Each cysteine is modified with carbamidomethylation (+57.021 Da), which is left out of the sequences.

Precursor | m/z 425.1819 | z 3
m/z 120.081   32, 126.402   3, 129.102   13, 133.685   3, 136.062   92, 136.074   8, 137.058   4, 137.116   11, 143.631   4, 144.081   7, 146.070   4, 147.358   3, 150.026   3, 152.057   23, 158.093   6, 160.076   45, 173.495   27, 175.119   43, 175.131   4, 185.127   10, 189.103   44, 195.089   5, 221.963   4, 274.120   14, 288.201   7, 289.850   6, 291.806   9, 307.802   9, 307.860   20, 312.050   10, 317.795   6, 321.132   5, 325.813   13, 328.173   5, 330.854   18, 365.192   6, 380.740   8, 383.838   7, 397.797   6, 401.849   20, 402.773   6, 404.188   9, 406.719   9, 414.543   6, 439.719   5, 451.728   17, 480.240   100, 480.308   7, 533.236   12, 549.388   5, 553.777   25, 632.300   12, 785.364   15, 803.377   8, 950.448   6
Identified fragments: y1 = 175.12, y3 = 404.19, y4 = 533.24, y5 = 632.30, y7^2 = 451.73, y8^2 = 480.24, y9^2 = 553.78, y1-NH3 = 158.09, b3-H3PO4 = 274.12, GNR internal = 328.17, imm F = 120.08
Suggested sequence: S[Phospho]FGNRVENDR
Confidence: near certain
Modifications: phosphorylation on S1
Molecular formula: C48H77N18O21P
Mass error: -0.8 ppm
Bond coverage: 7 of 9
Protein match: SR-related and CTD-associated factor 4 (SCAF4, O95104)
Protein positions: 1004-1013
Measured neutral mass: 1272.524 Da
Residues whose order the peaks leave open: N4-R5, N8-D9

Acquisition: In terms of species, the sample is from Homo sapiens. The spectra were recorded on Orbitrap Fusion.